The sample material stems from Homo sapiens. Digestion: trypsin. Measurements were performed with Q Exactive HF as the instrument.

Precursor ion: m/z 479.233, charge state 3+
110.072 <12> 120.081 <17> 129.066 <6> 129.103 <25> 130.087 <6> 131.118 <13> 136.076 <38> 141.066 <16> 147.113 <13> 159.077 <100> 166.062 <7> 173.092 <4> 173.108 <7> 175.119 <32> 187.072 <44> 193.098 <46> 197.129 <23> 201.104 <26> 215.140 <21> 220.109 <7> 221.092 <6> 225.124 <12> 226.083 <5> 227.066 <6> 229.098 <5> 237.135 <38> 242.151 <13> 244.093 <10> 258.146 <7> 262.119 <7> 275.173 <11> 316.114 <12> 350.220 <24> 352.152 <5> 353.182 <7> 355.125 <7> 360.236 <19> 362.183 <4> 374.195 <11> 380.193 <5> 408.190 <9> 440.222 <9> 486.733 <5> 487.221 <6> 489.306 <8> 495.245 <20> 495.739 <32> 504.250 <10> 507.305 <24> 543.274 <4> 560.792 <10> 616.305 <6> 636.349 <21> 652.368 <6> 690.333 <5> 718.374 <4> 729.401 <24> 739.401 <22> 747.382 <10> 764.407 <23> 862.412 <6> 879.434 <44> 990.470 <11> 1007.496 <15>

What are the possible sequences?
DAELQDQEFGKR
Probability: 0.99

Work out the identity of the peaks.
175.119 -> y1; 360.236 -> y3; 507.305 -> y4; 636.349 -> y5; 764.407 -> y6; 879.434 -> y7; 440.222 -> y7²⁺; 1007.496 -> y8; 504.250 -> y8²⁺; 560.792 -> y9²⁺; 187.072 -> b2; 316.114 -> b3; 747.382 -> y6-NH3; 374.195 -> y6-NH3²⁺; 862.412 -> y7-NH3; 990.470 -> y8-NH3; 495.245 -> y8-H2O²⁺; 495.739 -> y8-NH3²⁺; 616.305 -> y10-H2O²⁺; 159.077 -> a2; 242.151 -> internal LQ; 244.093 -> internal QD; 120.081 -> Imm-F

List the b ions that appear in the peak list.
b2 and b3.